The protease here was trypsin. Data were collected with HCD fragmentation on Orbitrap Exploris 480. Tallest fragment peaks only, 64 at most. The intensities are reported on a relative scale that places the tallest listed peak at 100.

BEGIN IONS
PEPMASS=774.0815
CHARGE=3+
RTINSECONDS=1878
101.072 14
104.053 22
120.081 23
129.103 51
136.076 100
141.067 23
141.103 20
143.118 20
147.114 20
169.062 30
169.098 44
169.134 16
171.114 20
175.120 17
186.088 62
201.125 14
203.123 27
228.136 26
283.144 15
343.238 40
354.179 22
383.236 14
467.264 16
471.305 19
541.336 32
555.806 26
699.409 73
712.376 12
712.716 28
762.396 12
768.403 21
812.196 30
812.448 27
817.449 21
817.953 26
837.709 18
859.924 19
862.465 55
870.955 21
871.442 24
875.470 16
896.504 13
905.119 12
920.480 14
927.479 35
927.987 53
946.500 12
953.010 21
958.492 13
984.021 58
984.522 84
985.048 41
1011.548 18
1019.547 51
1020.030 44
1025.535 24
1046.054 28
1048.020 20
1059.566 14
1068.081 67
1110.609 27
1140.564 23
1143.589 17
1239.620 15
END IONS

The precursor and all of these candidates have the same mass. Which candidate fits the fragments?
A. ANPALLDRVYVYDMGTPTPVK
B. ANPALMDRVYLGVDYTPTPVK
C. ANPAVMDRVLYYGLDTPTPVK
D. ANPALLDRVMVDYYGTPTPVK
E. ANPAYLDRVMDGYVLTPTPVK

D, ANPALLDRVMVDYYGTPTPVK. Per candidate, the matched b and y ions number 12 for A, 12 for B, 9 for C, 16 for D and 9 for E.

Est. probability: 0.99
Fragment ions: 104.053 imm. M | 129.103 y1-18 | 136.076 imm. Y | 141.103 PA-28 internal | 147.114 y1 | 169.062 b2-17 | 169.098 PA internal | 186.088 b2 | 283.144 b3 | 343.238 y3 | 354.179 b4 | 467.264 b5 | 541.336 y5 | 699.409 y7 | 768.403 p-17^3+ | 862.465 y8 | 927.479 y16^2+ | 927.987 y16^2+ iso1 | 984.021 y17^2+ | 984.522 y17^2+ iso1 | 1019.547 y18^2+ | 1025.535 y9 | 1059.566 y19-17^2+ | 1068.081 y19^2+ | 1140.564 y10 | 1239.620 y11